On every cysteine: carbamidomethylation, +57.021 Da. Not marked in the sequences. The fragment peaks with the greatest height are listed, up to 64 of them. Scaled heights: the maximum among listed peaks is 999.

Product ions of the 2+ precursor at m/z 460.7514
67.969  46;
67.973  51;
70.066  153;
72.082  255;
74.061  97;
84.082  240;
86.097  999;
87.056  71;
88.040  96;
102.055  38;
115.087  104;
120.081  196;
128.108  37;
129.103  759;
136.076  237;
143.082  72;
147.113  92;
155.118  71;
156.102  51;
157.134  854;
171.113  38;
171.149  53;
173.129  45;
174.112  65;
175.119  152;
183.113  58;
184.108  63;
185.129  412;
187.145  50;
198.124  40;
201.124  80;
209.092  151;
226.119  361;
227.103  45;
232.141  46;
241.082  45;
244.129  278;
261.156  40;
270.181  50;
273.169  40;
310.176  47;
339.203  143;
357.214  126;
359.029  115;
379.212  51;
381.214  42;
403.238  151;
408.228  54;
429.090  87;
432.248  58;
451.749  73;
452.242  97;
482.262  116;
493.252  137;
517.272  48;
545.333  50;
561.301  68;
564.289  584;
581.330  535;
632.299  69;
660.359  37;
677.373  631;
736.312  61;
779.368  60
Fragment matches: 175.119 [y1 +R]; 232.141 [y2 +G]; 379.212 [y3 +F]; 493.252 [y4 +N]; 564.289 [y5 +A]; 677.373 [y6 +L]; 403.238 [y7++ +K]; 244.129 [b2 +DK]; 357.214 [b3 +L]; 226.119 [b2-H2O]; 227.103 [b2-NH3]; 339.203 [b3-H2O]; 88.040 [a1]; 451.749 [p-H2O++]; 452.242 [p-NH3++]; 157.134 [internal LA-CO]; 185.129 [internal LA]; 84.082 [imm. K-NH3]; 86.097 [imm. L/I]; 87.056 [imm. N]; 120.081 [imm. F]
Suggested sequence: DKLANFGR
Estimated confidence: confident
Modifications: none
Elemental formula: C40H65N13O12
Calculated monoisotopic mass: 919.4876 Da
Share of listed intensity explained: 57%
Cleavages seen: 7 of 7
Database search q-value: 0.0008
From protein: NADH dehydrogenase [ubiquinone] iron-sulfur protein 3, mitochondrial (WBGene00274084, A0A2A6BK40)
Protein positions: 43-50
Taxon: Pristionchus pacificus
Precursor neutral mass: 919.488 Da
Order taken from the database: none

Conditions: The study covers Caenorhabditis briggsae and Pristionchus pacificus. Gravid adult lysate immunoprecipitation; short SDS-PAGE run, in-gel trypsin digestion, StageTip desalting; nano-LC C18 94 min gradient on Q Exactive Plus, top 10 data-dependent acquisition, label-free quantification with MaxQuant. The sample: material: whole animals (gravid adults); genotype: wild type; treatment: IgG control (rabbit IgG); time: adult; extract: immunoprecipitation. Protease: trypsin. Measured on Q Exactive Plus (HCD).